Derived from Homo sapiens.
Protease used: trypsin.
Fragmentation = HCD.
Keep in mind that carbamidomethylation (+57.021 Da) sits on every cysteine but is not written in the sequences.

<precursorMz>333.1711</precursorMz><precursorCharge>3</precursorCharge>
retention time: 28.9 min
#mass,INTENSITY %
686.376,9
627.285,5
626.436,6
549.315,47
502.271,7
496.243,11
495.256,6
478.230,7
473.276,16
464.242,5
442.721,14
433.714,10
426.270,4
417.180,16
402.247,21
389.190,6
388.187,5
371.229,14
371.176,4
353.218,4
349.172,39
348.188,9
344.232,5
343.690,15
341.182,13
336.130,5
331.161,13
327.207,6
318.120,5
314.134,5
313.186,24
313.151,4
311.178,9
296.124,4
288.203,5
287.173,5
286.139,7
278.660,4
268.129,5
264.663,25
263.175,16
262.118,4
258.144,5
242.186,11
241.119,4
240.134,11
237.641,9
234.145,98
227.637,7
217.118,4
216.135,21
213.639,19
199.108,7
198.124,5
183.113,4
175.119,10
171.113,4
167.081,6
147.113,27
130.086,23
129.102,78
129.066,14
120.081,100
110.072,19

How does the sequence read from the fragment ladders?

The precursor has m/z 333.1711 and charge 3+, which gives a neutral mass of 996.491 Da.

y-ion ladder, read starting at the C-terminus, from H2O plus a proton (19.018):
y1 147.113: +128.095 = K
y2 234.145: +87.032 = S
y3 349.172: +115.027 = maybe D
y4 496.243: +147.071 = F
y5 627.285: +131.042 = M
Last y -> MH+ (whole peptide): 370.21 = an unassigned stretch

b ladder, starting at 1.007 for a proton, read from the N-terminus:
b2 242.186: +241.179 = tentatively K + L/I, order unknown
b3 371.229: +129.043 = E
b4 502.271: +131.042 = M

So far the sequence reads [241.179]EMF[115.027]SK, with masses in place of the unread parts.

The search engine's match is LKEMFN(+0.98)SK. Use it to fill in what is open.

LK weighs 241.179, for the gap of 241.179.
N(+0.98) weighs 115.027, for the gap of 115.027.
The peptide's calculated mass is 996.495 Da.

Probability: 0.99
Annotated peaks: 147.113 is y1 +K, 234.145 is y2 +S, 349.172 is y3 +N(+0.98), 496.243 is y4 +F, 627.285 is y5 +M, 242.186 is b2 +LK, 371.229 is b3 +E, 502.271 is b4 +M, 129.102 is y1-18, 130.086 is y1-17, 216.135 is y2-18, 217.118 is y2-17, 331.161 is y3-18, 478.230 is y4-18, 353.218 is b3-18, 240.134 is internal KE-18, 258.144 is internal KE, 120.081 is immonium F